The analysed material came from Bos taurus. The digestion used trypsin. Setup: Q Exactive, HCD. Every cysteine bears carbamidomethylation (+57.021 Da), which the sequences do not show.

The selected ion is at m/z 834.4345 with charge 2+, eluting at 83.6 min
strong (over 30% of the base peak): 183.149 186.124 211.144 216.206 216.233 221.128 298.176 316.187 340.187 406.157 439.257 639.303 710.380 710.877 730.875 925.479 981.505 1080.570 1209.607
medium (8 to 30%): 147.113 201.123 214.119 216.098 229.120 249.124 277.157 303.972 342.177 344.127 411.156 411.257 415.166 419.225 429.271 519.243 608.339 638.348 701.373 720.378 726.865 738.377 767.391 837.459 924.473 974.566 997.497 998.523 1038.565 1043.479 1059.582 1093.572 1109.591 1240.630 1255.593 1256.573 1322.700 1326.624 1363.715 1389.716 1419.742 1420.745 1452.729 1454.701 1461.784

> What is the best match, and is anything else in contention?
TFPLEVGSVVGYSGQK, probability 99%

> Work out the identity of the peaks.
981.505 → y10
340.187 → internal PLE
710.877 → y14++ isotope
710.380 → y14++
1080.570 → y11
1209.607 → y12
221.128 → a2
639.303 → y6
439.257 → internal PLEV
419.225 → y4
924.473 → y9
738.377 → y7
1420.745 → y14 isotope
1419.742 → y14
720.378 → y7-H2O
147.113 → y1
249.124 → b2
837.459 → y8
701.373 → y14-H2O++
1322.700 → y13
Apparently also in the isolation window: NVQAEEMVEFSSGLK/2 at m/z 834.40, with b2 214.119, b3 342.177, y6 638.348, y7 767.391, y9 997.497, y11 1255.593, y12 1326.624